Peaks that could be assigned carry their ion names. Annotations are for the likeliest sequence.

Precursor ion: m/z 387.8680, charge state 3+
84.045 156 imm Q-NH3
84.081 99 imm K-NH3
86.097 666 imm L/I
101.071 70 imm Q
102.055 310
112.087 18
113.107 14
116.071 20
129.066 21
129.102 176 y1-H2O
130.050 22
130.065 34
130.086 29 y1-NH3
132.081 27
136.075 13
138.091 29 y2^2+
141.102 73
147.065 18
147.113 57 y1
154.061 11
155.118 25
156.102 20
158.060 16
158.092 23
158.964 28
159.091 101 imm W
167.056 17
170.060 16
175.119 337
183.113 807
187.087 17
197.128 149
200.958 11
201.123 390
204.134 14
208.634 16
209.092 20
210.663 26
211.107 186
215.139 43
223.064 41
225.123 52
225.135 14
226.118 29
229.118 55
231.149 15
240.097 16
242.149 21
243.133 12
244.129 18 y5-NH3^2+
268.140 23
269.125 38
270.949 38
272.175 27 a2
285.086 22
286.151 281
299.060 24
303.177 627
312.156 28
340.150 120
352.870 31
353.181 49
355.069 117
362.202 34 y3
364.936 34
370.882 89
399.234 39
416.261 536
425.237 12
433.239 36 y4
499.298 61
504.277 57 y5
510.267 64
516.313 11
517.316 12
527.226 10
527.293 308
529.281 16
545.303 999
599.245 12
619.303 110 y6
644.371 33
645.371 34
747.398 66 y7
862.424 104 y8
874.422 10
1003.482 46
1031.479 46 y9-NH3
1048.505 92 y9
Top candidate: LWDKDAASQK (confidence 99%)
Formula: C51H80N14O17 | Theoretical neutral mass: 1160.5826 Da | Mass error: -0.4 ppm | Cleavages seen: 9 of 9 | Organism: Nitrososphaera viennensis | Observed mass: 1160.582 Da | Residues whose order the peaks leave open: none

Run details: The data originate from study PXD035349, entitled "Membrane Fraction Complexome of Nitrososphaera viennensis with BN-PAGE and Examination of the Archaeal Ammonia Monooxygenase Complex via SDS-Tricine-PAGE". The sample derives from Nitrososphaera viennensis EN76. Sample conditions: strain: EN76; material: membrane fraction; medium: freshwater medium with ammonium chloride and pyruvate; setting: continuous bioreactor culture; extract: n-dodecyl-beta-D-maltoside solubilised membrane proteins, gel bands. Proteins were proteolysed with trypsin. These spectra were measured on Q Exactive HF. Peaks come from MaxQuant's processed lists, in which most multiply charged fragments are given as 1+.